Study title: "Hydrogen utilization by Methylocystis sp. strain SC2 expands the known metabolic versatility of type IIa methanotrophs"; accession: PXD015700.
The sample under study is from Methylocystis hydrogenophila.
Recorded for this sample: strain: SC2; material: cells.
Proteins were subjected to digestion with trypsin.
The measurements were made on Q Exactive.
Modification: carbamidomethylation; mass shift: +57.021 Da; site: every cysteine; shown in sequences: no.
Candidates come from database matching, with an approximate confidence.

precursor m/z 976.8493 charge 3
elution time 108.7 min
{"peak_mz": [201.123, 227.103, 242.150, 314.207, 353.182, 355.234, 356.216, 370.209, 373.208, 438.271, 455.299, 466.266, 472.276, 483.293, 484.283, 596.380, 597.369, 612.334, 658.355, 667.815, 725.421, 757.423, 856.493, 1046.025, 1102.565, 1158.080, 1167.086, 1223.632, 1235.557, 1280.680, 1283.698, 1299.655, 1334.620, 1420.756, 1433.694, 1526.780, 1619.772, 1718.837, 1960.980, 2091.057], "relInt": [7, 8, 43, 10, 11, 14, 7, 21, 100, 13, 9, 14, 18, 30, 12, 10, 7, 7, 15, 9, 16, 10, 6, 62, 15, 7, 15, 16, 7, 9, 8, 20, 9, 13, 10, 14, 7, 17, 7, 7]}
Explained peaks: 373.208 y3 +PEK, 1283.698 y11, 1420.756 y12 +H, 2091.057 y18, 1046.025 y18^2, 1102.565 y19^2 +I, 1167.086 y20^2 +E, 1223.632 y21^2 +I, 242.150 b3 +GAI, 370.209 b4 +Q, 483.293 b5 +L, 596.380 b6 +I, 725.421 b7 +E, 1158.080 y20-18^2, 353.182 b4-17, 466.266 b5-17, 455.299 a5, 227.103 internal PE, 355.234 internal IQL, 356.216 internal LIE
Leading candidate: GAIQLIEIPTDDEIHDNIVVIWAPEK (90%)
PTMs: none
Error: -0.7 ppm
Bond coverage: 9 of 25
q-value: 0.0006